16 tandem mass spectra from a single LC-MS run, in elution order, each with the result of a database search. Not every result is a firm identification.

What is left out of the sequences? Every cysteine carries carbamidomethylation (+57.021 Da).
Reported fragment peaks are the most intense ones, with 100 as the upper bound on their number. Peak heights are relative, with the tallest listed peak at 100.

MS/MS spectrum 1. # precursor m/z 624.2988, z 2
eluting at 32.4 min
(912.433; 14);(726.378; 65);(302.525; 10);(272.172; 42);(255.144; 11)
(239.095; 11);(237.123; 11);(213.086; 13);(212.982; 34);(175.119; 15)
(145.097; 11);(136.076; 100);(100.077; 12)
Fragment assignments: 136.076: immonium Y; 145.097: a2; 175.119: y1; 255.144: y2-NH3; 272.172: y2; 726.378: y6; 912.433: y8
Peptide candidates:
1. ATYGEPVEEPR	90%
Precursor mass error: +0.1 ppm

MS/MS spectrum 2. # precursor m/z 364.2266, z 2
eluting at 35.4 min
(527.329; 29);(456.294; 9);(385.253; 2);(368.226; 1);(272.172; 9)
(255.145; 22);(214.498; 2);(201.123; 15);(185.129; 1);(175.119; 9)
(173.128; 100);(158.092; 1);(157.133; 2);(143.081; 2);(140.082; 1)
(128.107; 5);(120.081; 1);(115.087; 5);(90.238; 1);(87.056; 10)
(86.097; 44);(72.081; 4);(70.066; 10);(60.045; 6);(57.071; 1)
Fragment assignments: 60.045: a1; 70.066: immonium P; 86.097: immonium L/I; 115.087: internal-AA-CO; 143.081: internal-AA; 157.133: internal-LA-CO; 158.092: y1-NH3; 173.128: a2; 175.119: y1; 185.129: internal-LA; 201.123: b2; 255.145: y2-NH3; 272.172: y2; 368.226: y3-NH3; 385.253: y3; 456.294: y4; 527.329: y5
Peptide candidates:
1. SLAALPR	99%
Precursor mass error: -0.2 ppm

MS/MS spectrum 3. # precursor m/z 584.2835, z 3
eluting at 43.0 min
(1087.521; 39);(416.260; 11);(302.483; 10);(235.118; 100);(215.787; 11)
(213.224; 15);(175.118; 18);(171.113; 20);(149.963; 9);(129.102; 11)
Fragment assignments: 171.113: b2; 175.118: y1; 416.260: y3; 1087.521: y9
Peptide candidates:
1. IGVPHCPECGEVIQR	90%
Precursor mass error: -0.2 ppm

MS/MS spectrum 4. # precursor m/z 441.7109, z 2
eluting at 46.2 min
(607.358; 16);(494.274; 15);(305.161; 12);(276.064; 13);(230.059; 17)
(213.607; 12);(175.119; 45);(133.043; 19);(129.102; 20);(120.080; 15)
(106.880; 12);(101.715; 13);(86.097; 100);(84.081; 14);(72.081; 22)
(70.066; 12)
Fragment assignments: 86.097: immonium L/I; 120.080: immonium F; 133.043: a1; 175.119: y1; 276.064: b2; 305.161: y2-NH3; 494.274: y4; 607.358: y5
Peptide candidates:
1. CDLTAFR	98%
Precursor mass error: +0.8 ppm

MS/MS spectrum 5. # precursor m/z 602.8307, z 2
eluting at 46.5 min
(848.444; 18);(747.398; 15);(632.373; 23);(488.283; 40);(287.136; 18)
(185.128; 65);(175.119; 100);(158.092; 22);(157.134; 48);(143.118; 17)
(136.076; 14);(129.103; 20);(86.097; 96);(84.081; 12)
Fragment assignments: 86.097: immonium L/I; 157.134: a2; 158.092: y1-NH3; 175.119: y1; 185.128: b2; 632.373: y6; 747.398: y7; 848.444: y8
Peptide candidates:
1. ALATTDVTLSGR	90%
Precursor mass error: +0.8 ppm

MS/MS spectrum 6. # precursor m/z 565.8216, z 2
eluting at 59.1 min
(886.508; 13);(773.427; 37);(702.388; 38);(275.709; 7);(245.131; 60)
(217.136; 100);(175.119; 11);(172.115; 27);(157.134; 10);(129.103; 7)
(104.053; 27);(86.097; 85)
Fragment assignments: 86.097: immonium L/I; 104.053: immonium M; 175.119: y1; 217.136: a2; 245.131: b2; 702.388: y7; 773.427: y8; 886.508: y9
Peptide candidates:
1. MLLAGTANLAR	90%
Precursor mass error: +0.8 ppm

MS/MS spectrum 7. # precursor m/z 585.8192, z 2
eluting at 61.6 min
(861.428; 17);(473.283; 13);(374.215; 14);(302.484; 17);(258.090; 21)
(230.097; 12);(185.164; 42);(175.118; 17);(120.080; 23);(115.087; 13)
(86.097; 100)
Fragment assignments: 86.097: immonium L/I; 175.118: y1; 185.164: a2; 230.097: internal-PC-CO; 258.090: internal-PC; 374.215: y4; 473.283: y5; 861.428: y8
Peptide candidates:
1. VIPCLDVAAGR	90%
Precursor mass error: +1.0 ppm
Protein: Imidazole glycerol phosphate synthase subunit HisF (hisF, A0A2T7WHL2)

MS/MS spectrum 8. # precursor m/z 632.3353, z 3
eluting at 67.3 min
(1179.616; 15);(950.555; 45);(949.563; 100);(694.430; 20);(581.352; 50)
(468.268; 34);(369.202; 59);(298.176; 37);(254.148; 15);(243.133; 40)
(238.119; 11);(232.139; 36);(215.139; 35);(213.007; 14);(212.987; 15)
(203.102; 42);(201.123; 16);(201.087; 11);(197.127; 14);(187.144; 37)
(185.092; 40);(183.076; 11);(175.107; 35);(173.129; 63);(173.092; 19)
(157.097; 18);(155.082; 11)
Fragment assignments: 155.082: internal-PG; 173.092: internal-AT; 173.129: internal-TV-CO; 175.107: a2; 183.076: internal-EA-H2O; 185.092: b2-H2O; 187.144: internal-TI-CO; 197.127: internal-TI-H2O; 201.087: internal-EA; 201.123: internal-TV; 203.102: b2; 215.139: internal-TI; 232.139: y2; 243.133: internal-IE; 298.176: b3-H2O; 369.202: y3; 468.268: y4; 581.352: y5; 694.430: y6; 949.563: y9; 1179.616: y11
Peptide candidates:
1. TTIEATVDDPGTILVHGR	90%
Precursor mass error: +2.4 ppm

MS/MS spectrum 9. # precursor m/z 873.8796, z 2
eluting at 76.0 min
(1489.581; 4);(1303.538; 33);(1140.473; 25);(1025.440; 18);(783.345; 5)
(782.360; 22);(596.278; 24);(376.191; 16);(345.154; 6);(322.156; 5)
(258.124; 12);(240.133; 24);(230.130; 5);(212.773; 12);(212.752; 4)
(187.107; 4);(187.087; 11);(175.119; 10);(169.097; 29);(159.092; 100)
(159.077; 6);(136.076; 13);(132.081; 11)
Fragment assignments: 136.076: immonium Y; 159.077: internal-SA; 159.092: immonium W; 169.097: b2-H2O; 175.119: y1; 187.107: b2; 230.130: internal-AW-CO; 240.133: b3-H2O; 258.124: internal-AW; 345.154: internal-SAW; 376.191: y3; 596.278: y5; 782.360: y6; 1025.440: y8; 1140.473: y9; 1303.538: y10
Peptide candidates:
1. VSAWYDNEWGYSNR	99%
Precursor mass error: +0.7 ppm

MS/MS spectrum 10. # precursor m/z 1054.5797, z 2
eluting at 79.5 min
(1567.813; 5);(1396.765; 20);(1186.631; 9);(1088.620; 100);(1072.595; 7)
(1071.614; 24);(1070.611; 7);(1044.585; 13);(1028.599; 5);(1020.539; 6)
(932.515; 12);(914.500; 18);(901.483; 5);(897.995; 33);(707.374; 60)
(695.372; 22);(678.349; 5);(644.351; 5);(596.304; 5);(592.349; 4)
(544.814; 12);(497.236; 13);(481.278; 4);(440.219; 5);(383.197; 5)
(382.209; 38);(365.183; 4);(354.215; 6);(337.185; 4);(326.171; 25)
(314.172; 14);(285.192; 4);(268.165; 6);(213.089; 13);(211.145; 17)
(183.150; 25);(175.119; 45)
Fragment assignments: 175.119: y1; 183.150: internal-PL-CO; 211.145: internal-PL; 213.089: internal-DP; 268.165: internal-PLG; 314.172: b3; 326.171: internal-DPL; 382.209: internal-PLGN; 383.197: internal-DPLG; 544.814: y11++; 592.349: internal-PLGNPI; 644.351: y6-NH3; 678.349: b7-NH3; 695.372: b7; 897.995: y18++; 901.483: y9-NH3; 1020.539: b10; 1070.611: y11-H2O; 1088.620: y11; 1186.631: y12-NH3; 1396.765: y14-NH3; 1567.813: y16-NH3
Peptide candidates:
1. VVDPLGNPIDGLGTVATTGRR	60%

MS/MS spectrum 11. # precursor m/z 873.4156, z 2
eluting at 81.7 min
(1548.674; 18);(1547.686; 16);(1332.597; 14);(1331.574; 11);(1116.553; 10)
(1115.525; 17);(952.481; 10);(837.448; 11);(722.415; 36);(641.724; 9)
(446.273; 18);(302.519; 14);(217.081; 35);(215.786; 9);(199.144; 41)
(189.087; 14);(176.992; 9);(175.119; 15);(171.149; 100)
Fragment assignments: 171.149: a2; 175.119: y1; 189.087: internal-SE-CO; 199.144: b2; 217.081: internal-SE; 446.273: y4; 722.415: y6; 837.448: y7; 952.481: y8; 1115.525: y9; 1547.686: y13
Peptide candidates:
1. VVSESEYDDYLASLR	99%
Precursor mass error: +0.6 ppm

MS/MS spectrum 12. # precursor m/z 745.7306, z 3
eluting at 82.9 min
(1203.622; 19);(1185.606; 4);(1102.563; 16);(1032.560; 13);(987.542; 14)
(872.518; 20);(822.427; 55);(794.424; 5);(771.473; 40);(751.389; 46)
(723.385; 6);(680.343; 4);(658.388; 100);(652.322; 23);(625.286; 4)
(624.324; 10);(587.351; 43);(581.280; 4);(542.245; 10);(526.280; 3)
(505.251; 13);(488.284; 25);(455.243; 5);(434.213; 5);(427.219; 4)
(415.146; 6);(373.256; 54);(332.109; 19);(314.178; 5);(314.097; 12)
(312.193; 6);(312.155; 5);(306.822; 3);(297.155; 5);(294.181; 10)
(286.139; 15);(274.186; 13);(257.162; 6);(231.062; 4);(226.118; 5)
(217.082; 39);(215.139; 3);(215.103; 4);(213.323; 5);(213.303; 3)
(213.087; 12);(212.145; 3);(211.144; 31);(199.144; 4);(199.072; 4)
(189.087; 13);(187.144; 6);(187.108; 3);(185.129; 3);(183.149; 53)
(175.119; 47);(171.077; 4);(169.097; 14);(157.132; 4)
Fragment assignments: 157.132: internal-LA-CO; 169.097: b2; 175.119: y1; 183.149: internal-PI-CO; 185.129: internal-LA; 187.108: internal-VD-CO; 187.144: internal-IT-CO; 189.087: internal-TD-CO; 199.072: internal-TD-H2O; 199.144: internal-VV; 211.144: internal-PI; 215.103: internal-VD; 215.139: internal-IT; 217.082: internal-TD; 226.118: internal-PQ; 231.062: internal-DD; 257.162: y2-NH3; 274.186: y2; 286.139: internal-AVD; 294.181: y5++; 297.155: b3; 312.193: internal-PIT; 314.097: internal-TDD-H2O; 332.109: internal-TDD; 373.256: y3; 427.219: internal-PITD; 434.213: internal-PQAH; 455.243: internal-AHFV; 488.284: y4; 505.251: b5; 542.245: internal-PITDD; 581.280: internal-PQAHF; 587.351: y5; 624.324: a6; 652.322: b6; 658.388: y6; 751.389: b7; 771.473: y7; 822.427: b8; 872.518: y8; 987.542: y9; 1032.560: b10; 1102.563: y10; 1185.606: y11-H2O; 1203.622: y11
Peptide candidates:
1. APQAHFVAPITDDTLAVDVVR	99%
Precursor mass error: +0.2 ppm

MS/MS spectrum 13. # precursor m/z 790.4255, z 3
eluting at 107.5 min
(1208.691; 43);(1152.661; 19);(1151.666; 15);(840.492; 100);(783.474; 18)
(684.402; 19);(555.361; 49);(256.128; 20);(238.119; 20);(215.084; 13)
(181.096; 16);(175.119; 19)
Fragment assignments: 175.119: y1; 238.119: internal-GPT-H2O; 256.128: internal-GPT; 555.361: y5; 684.402: y6; 783.474: y7; 840.492: y8; 1151.666: y11; 1152.661: y11 isotope; 1208.691: y12
Peptide candidates:
1. QMQESLIMTVGPTIGVEPVALR	90%
Precursor mass error: +2.2 ppm

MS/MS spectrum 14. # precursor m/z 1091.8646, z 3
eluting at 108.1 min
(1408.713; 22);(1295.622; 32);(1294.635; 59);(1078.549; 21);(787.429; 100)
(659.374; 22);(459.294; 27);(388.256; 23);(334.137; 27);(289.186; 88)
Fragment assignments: 289.186: y3; 334.137: b3-H2O; 388.256: y4; 459.294: y5; 659.374: y7; 787.429: y9; 1078.549: y11; 1294.635: y13
Peptide candidates:
1. YSTIADQQLTQGCGVMLLTDYQGAAEAVAAK	60%

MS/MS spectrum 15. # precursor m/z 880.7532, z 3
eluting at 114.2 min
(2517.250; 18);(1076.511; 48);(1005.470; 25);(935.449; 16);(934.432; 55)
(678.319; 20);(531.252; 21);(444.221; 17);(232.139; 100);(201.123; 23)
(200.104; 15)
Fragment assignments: 200.104: internal-AQ; 201.123: b2; 232.139: y2; 444.221: y4; 531.252: y5; 678.319: y6; 934.432: y9; 1005.470: y10; 1076.511: y11
Peptide candidates:
1. SLETGETFADELTGIAAGAQFSPDGR	90%
Precursor mass error: +1.0 ppm

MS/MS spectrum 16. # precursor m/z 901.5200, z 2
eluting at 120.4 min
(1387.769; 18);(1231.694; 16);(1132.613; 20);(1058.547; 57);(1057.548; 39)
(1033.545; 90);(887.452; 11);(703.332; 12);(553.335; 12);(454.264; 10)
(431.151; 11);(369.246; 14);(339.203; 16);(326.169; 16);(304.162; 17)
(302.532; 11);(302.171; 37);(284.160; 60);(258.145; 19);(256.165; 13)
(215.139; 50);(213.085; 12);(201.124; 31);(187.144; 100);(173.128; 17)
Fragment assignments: 187.144: a2; 201.124: y2-NH3; 213.085: internal-PD; 215.139: b2; 256.165: internal-GVV; 258.145: internal-SLG; 284.160: b3-H2O; 302.171: b3; 326.169: internal-PDI; 369.246: internal-LGVV; 454.264: b5-H2O; 553.335: b6-H2O; 1033.545: y9; 1132.613: y10; 1231.694: y11; 1387.769: y13
Peptide candidates:
1. TLSLGVVVPDITFELAK	90%
Precursor mass error: +1.0 ppm

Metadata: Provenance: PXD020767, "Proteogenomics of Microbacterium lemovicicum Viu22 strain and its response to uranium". The sample was sourced from Microbacterium sp. LEw-1055. Experimental condition: strain: Viu22. Digestion: trypsin. Mass spectrometer used: Q Exactive HF.